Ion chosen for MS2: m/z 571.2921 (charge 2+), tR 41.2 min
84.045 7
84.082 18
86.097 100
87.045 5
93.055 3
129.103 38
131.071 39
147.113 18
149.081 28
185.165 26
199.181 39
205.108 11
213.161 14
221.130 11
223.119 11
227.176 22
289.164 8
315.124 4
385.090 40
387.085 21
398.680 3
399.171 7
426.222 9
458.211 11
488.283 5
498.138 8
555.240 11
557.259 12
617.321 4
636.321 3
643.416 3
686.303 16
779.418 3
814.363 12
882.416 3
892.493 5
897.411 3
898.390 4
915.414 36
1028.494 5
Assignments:
mz,ion
289.16,y(2) +NR
426.22,y(3) +H
557.26,y(4) +M
686.30,y(5) +E
814.36,y(6) +Q
915.41,y(7) +T
458.21,y(7)^2
1028.49,y(8) +L
227.18,b(2) +IL
398.68,y(6)-18^2
399.17,y(6)-17^2
897.41,y(7)-18
898.39,y(7)-17
199.18,a(2)
84.05,E-18 immonium
86.10,L/I immonium
Rank 1: ILTQEMHNR
Probability: 99%
Lower-ranked matches: none found
Modified residues: none | Molecular formula: C47H80N16O15S | Calculated monoisotopic mass: 1140.5710 Da | Intensity explained: 47% | Protein match: RNA helicase (PF3D7_1468700, Q8IKF0) | Taxon: Plasmodium falciparum | Precursor neutral mass: 1140.570 Da | Order not shown by the fragments: N8-R9

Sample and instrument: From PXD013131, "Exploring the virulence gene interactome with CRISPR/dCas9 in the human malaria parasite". Species of origin: Plasmodium falciparum 3D7. Conditions of this sample: strain: 3D7. The protease here was trypsin. How were the spectra acquired? On Q Exactive HF-X, using HCD.